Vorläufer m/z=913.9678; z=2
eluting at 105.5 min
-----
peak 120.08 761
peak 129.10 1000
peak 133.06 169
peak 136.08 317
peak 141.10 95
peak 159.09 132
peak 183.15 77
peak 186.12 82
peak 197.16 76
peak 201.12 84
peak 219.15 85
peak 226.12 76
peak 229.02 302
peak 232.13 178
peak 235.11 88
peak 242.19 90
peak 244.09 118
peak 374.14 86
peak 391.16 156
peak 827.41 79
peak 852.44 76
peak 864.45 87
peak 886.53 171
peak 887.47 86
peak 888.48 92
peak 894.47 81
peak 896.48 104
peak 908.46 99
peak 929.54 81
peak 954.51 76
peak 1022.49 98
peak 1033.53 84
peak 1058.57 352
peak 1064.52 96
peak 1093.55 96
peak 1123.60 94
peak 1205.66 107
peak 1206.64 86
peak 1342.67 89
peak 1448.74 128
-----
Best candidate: KLPSGVFSLEFQDFVN - fairly confident
PTMs: none
Share of listed intensity explained: 32%
Bond coverage: 7 of 15
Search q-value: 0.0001
From protein: Dual specificity mitogen-activated protein kinase kinase 1 (MAP2K1, Q02750)
Neutral mass: 1825.921 Da
Explained peaks:
F immonium	120.08
y1	133.06
y2	232.13
b2	242.19
internal-FQD	391.16
b9	929.54
b10	1058.57
b11	1205.66
b13	1448.74

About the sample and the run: The sample under study is from Homo sapiens. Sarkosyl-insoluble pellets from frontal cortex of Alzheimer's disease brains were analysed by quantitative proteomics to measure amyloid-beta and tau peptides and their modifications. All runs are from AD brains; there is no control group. Sample details: material: frontal cortex; clinical group: Alzheimer's disease. The proteins underwent Lys-N digestion. Instrument used: Orbitrap Eclipse. Fragmentation used: HCD.